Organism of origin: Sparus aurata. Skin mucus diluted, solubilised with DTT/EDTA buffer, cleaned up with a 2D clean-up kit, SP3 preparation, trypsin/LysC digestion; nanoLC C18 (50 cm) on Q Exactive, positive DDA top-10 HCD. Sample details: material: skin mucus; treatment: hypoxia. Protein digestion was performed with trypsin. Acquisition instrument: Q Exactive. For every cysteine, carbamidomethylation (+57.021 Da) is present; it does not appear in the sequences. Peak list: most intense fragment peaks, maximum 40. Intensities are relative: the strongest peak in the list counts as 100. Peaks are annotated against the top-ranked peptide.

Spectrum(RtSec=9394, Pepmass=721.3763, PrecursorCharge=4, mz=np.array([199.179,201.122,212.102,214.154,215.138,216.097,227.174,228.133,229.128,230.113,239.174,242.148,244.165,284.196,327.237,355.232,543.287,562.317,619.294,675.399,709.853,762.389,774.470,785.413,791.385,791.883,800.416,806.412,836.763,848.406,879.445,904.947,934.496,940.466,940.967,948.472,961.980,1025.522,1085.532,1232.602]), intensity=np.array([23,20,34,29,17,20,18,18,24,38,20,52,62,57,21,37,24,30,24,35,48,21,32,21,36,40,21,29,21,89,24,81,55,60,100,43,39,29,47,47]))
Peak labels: 562.317 = y5; 675.399 = y6; 774.470 = y7; 934.496 = y8; 230.113 = b3; 212.102 = b3-H2O
Shortlist:
1. GATQQILDEAERSLHDALCVLSQTVK [low, 60%]
Probable co-eluting peptide: LGLALNYSVFHYEIANNPK, charge 3, m/z 721.72; its peaks: 244.165 = y2; 284.196 = b3; 355.232 = b4; 543.287 = y5; 785.413 = y7; 948.472 = y8; 1085.532 = y9; 1232.602 = y10